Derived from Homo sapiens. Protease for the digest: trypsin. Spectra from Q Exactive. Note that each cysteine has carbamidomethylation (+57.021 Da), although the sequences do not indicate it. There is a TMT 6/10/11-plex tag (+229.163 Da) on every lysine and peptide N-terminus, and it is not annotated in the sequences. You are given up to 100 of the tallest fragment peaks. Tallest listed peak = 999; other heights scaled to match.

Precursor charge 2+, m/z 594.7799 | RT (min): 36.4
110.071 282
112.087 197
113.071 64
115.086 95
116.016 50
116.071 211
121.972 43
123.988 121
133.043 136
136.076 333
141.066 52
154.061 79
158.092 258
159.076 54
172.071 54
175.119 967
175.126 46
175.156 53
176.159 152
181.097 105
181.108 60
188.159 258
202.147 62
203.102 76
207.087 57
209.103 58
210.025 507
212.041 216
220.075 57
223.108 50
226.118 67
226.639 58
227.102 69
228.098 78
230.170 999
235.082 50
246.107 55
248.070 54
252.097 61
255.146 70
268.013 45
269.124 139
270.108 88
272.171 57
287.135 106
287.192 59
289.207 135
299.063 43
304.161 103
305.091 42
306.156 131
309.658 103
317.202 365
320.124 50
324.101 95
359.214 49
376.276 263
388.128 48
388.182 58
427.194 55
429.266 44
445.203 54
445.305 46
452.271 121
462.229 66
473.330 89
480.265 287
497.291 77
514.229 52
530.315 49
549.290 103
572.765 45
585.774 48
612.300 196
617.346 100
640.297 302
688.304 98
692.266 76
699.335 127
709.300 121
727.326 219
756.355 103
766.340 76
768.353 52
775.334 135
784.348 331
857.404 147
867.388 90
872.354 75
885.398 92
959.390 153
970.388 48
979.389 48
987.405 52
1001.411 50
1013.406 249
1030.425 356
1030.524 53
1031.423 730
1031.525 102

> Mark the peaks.
y1 +R 175.119
y2 +E 304.161
y4 +GT 462.229
y7 +YCS 872.354
b1 +S 317.202
b2 +Y 480.265
b3 +C 640.297
b4 +S 727.326
b5 +G 784.348
b6 +T 885.398
y1-NH3 158.092
y2-NH3 287.135
y3-NH3 388.182
y4-NH3 445.203
y4-NH3^2 223.108
y6-NH3 692.266
b5-H2O 766.340
b6-H2O 867.388
a1 289.207
a2 452.271
a3 612.300
a4 699.335
a5 756.355
a6 857.404
parent-H2O^2 585.774
int SGT-H2O 228.098
int SGT 246.107
int CSG 305.091
R-NH3 immonium 112.087
C(cam) immonium 133.043
Y immonium 136.076
tag ion 230.170

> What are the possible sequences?
SYCSGTER (0.99)

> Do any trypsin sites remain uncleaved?
Count: 0.

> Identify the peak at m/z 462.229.
The annotation at m/z 462.229 is y4, which stands for the last 4 residues (GTER), charge 1+.

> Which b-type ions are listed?
b1, b2, b3, b4, b5 and b6.